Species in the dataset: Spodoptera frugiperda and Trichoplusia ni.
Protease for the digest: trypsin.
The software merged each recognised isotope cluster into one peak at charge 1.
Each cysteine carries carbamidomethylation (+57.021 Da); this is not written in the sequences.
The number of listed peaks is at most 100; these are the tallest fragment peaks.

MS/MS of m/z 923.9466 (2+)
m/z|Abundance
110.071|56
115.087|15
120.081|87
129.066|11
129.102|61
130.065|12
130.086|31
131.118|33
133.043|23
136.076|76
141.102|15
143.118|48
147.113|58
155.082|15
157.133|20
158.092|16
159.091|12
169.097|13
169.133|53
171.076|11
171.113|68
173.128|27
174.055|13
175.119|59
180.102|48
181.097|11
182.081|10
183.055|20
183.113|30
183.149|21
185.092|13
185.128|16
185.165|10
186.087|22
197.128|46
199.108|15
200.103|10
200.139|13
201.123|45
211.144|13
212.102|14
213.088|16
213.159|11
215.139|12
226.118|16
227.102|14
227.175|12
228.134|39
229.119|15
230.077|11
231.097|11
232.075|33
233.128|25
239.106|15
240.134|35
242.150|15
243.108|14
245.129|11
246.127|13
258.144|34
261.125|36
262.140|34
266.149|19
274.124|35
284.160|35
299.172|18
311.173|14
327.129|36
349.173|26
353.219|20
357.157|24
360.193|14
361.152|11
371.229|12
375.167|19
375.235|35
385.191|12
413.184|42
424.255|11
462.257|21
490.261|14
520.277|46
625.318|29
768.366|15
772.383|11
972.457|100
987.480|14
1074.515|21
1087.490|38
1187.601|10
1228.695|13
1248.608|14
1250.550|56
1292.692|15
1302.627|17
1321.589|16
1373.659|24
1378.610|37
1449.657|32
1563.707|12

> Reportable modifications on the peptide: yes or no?
No, there is none to report.

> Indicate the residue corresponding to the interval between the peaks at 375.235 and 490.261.
Between the peaks lies a gap of 115.026, matching aspartate (D), for which the residue mass is 115.027.

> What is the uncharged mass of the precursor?
Result 1845.879 Da; calc: (m/z − 1.00728) × 2.

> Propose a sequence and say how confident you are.
AVLNAGAYDGFMFDVTR [very strong]

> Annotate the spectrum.
immonium F = 120.081 | immonium Y = 136.076 | a2 = 143.118 | y1-NH3 = 158.092 | b2 = 171.113 | y1 = 175.119 | int(AGA) = 200.103 | int(NAG) = 243.108 | int(LNA) = 299.172 | y3 = 375.235 | y4 = 490.261 | y6 = 768.366 | y8 = 972.457 | y9 = 1087.490 | y10 = 1250.550 | y11 = 1321.589 | y12 = 1378.610 | y13 = 1449.657
Looks chimeric with: ICTVADLSSQFYLSDK (2+, m/z 923.95): y1 = 147.113 | y2 = 262.140 | b2 = 274.124 | y3 = 349.173 | b3 = 375.167 | y4 = 462.257 | y5 = 625.318 | y6 = 772.383 | y8 = 987.480 | y9 = 1074.515 | y10 = 1187.601 | y11 = 1302.627 | y12 = 1373.659